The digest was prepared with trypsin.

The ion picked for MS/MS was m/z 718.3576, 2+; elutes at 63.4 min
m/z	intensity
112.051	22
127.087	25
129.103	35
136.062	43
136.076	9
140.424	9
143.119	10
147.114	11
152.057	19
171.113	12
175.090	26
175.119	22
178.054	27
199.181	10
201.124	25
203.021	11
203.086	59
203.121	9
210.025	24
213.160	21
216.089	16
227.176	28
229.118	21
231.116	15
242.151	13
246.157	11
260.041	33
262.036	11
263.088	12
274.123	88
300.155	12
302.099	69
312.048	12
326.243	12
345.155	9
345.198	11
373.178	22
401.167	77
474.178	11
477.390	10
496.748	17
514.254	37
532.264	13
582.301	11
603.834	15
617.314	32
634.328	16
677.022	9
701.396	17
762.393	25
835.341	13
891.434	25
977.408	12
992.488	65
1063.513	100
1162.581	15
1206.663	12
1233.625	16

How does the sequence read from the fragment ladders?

The precursor ion (m/z 718.3576, charge 2+) has a neutral mass of 1434.701 Da.

Here is the y series, read from the C-terminus and starting from water plus a proton (19.018):
y1 175.119: +156.101 = R
y2 246.157: +71.038 = A
y 634.328: +388.171 = a stretch of undetermined residues
y 762.393: +128.065 = Q
y 891.434: +129.041 = E
y 992.488: +101.054 = T
y 1063.513: +71.025 = A
y 1162.581: +99.068 = V
y 1233.625: +71.044 = A
From: last y ion; to: whole peptide (MH+); difference: 202.08 = tentatively A + M, or T + T, order unknown

b series, N-terminal residue first, counted from a proton (1.007):
b2 203.086: +202.079 = tentatively A + M, or D + S, or T + T, order unknown
b3 274.123: +71.037 = A

Together the steps give {202.079}AVATEQ{388.171}AR, with each open stretch written as its mass.

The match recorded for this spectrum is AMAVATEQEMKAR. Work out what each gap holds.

202.079 Da is AM, whose residues add up to 202.078.
388.171 Da is EMK, whose residues add up to 388.178.
Its calculated mass is 1434.696 Da, and the precursor gives 1434.701.

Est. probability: 99%
Labelled peaks:
175.09  a2
175.12  y1
203.09  b2
242.15  int. AVA
246.16  y2
274.12  b3
496.75  y8++
532.26  y9++
617.31  y11++
634.33  y5
762.39  y6
891.43  y7
992.49  y8
1063.51  y9
1162.58  y10
1233.63  y11